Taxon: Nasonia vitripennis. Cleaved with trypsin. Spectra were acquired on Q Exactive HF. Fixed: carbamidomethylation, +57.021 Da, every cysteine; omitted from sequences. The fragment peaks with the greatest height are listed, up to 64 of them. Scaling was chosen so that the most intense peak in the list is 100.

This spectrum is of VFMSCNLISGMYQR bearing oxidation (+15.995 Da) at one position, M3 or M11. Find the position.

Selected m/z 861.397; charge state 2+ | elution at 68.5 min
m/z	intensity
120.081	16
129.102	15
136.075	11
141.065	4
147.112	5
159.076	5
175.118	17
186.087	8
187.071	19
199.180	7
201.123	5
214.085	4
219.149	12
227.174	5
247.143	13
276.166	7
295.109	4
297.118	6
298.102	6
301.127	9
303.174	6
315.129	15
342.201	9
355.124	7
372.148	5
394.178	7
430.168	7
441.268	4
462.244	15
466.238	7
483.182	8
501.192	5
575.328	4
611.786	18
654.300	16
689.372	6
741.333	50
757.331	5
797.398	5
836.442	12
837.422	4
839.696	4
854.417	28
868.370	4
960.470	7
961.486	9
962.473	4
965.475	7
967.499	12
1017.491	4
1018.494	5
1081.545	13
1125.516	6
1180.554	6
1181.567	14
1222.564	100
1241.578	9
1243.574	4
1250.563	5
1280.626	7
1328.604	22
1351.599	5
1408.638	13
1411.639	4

What is seen for y_6 at 741.333, y_7 at 854.417 and y_11 at 1328.604 fits M3 and does not fit M11. The residue carrying it is M3: VFM(ox)SCNLISGMYQR.

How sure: very high, 99%
Peaks accounted for:
  120.081 F immonium
  136.075 Y immonium
  175.118 y_1
  219.149 a_2
  247.143 b_2
  303.174 y_2
  394.178 b_3
  466.238 y_3
  654.300 y_5
  741.333 y_6
  854.417 y_7
  868.370 b_7
  967.499 y_8
  1081.545 y_9
  1241.578 y_10
  1328.604 y_11
  1411.639 y_12-CH4SO
Another precursor seems to contribute: GEQGEPCEFNIWTR, 2+, precursor 861.88. Ions: b_2 187.071, y_2 276.166, b_3 315.129, b_4 372.148, y_3 462.244, b_5 501.192, y_4 575.328, y_5 689.372, y_6 836.442, y_7 965.475, y_8 1125.516, y_9 1222.564, y_10 1351.599